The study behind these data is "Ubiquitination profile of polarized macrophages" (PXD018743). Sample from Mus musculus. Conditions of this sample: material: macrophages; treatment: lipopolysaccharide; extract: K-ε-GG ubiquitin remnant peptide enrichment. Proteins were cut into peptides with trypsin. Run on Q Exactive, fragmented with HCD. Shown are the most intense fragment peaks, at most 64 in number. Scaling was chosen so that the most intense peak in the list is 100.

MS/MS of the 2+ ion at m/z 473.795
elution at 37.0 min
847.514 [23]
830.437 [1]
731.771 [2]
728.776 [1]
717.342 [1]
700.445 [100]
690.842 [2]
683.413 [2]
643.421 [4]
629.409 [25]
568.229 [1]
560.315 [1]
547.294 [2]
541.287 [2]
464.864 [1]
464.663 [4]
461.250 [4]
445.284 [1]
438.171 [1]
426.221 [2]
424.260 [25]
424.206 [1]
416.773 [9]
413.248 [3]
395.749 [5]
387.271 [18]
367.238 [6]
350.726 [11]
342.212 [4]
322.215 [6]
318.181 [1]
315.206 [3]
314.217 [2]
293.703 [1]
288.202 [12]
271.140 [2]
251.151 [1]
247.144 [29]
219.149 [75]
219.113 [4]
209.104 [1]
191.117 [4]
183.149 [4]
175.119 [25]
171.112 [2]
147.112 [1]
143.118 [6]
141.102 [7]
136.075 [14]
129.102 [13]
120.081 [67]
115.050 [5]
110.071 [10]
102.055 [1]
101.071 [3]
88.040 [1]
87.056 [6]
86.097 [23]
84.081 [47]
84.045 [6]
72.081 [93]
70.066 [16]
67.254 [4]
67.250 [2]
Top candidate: VFAK[GG]VLR, probability 99%
Modified residues: a diglycine remnant of ubiquitin on K4
Formula: C44H75N13O10
Matched intensity: 72%
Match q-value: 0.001
Precursor neutral mass: 945.575 Da
Assigned peaks: 72.081 Imm-V | 86.097 Imm-L/I | 120.081 Imm-F | 175.119 y1 | 191.117 int FA-CO | 219.113 int FA | 219.149 a2 | 247.144 b2 | 288.202 y2 | 315.206 y4++ | 318.181 b3 | 342.212 y5-NH3++ | 350.726 y5++ | 387.271 y3 | 413.248 int AK[GG]V | 424.260 y6++ | 461.250 int FAK[GG] | 560.315 b4 | 629.409 y4 | 683.413 y5-NH3 | 700.445 y5 | 847.514 y6